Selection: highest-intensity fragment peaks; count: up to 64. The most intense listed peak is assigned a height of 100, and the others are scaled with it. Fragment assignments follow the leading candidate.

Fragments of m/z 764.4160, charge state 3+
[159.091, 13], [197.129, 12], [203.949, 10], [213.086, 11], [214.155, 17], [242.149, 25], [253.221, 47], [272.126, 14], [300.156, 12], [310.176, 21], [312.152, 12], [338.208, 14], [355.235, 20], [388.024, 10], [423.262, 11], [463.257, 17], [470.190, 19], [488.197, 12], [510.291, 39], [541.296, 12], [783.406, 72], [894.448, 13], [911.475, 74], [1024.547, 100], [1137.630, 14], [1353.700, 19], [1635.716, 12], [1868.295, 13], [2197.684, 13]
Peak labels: y2 +YK at 310.18 | y3 +L at 423.26 | y4 +S at 510.29 | y6 +C[+57.0215]L at 783.41 | y8 +LQ at 1024.55 | y9 +L at 1137.63 | y11 +DT at 1353.70 | b2 +QL at 242.15 | b3 +L at 355.24 | b5 +GE at 541.30 | b3-NH3 at 338.21 | a2 at 214.16 | internal LGE at 300.16
First choice: QLLGELNGIDTLLQC[+57.0215]LSLYK
Confidence: 99%
Mods: carbamidomethylation on C15; Elemental formula: C102H171N25O32S; Calculated monoisotopic mass: 2290.2243 Da; Bond coverage: 10 of 19; Order not fixed by the main ion series: Q1-L2, G4-E5, L6-I9, D10-T11, L13-Q14, C15-L16, Y19-K20

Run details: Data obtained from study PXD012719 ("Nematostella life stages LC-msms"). The sample is from Nematostella vectensis. Proteolytic enzyme: trypsin. Run on Q Exactive. These are deconvoluted peaks, so an ion of higher charge, the precursor included, can appear at its 1+ m/z.